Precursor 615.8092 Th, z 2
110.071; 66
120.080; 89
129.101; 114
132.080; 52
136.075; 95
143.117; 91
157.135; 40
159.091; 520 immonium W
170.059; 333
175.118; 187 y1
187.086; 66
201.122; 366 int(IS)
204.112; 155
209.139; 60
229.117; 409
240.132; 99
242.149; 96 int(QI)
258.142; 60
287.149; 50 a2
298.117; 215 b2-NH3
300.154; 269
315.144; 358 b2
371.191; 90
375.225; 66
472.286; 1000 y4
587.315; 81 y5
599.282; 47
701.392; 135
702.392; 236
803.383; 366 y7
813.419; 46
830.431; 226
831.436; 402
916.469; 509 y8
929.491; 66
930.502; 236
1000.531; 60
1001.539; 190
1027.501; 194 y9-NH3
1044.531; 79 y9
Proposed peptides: {"WQISEDPSLR": "99%"}
Elemental formula: C54H83N15O18 | Error: -0.2 ppm | Cleavages seen: 6 of 9 | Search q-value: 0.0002 | Stretches of unproven order: S4-E5, P7-L9

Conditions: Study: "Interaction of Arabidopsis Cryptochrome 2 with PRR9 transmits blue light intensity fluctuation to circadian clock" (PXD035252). The sample derives from Arabidopsis thaliana. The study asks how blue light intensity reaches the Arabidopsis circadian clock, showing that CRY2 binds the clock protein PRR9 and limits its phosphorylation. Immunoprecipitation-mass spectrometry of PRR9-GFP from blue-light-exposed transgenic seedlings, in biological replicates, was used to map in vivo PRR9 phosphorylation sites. Experimental condition: genotype: PRR9:PRR9-GFP transgenic; material: seedlings; treatment: blue light 40 µmol m-2 s-1; time: 5 h blue light from ZT0 (ZT5); medium: MS medium with 3% sucrose; extract: GFP-Trap immunoprecipitation of PRR9-GFP, on-bead trypsin digest. The proteins underwent trypsin digestion. Instrument and fragmentation method: Orbitrap Fusion Lumos, HCD.